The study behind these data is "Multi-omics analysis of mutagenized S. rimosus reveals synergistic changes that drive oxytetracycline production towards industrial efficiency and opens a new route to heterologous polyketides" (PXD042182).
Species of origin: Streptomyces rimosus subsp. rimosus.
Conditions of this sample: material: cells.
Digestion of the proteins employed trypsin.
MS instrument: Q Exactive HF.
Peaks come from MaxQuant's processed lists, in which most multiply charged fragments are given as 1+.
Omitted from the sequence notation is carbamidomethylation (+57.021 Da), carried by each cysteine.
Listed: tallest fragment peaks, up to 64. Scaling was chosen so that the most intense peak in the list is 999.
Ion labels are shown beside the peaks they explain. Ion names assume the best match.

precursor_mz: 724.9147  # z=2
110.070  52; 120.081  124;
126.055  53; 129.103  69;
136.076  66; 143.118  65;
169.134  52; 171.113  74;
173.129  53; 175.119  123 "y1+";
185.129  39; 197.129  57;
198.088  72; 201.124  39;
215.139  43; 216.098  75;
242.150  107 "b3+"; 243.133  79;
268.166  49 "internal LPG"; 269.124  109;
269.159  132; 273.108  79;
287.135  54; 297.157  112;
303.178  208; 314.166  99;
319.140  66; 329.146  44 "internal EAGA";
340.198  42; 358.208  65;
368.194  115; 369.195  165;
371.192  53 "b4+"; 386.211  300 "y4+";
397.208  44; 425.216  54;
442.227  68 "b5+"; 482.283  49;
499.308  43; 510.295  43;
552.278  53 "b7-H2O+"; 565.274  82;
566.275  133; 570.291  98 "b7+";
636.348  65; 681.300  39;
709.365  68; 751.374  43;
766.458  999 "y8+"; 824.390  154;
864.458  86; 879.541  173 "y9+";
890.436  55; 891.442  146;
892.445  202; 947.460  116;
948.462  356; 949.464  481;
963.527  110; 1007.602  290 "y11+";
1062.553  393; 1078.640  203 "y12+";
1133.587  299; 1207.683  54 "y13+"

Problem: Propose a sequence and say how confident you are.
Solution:
1. GALEAGALPGLLPGGR [high, 99%]

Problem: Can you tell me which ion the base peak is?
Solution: m/z: 766.458 | Ion: y8+ | Description: the last 8 residues (PGLLPGGR), charge 1+

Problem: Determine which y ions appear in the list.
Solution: y1, y4, y8, y9, y11, y12 and y13.

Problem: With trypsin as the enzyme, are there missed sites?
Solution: There are none.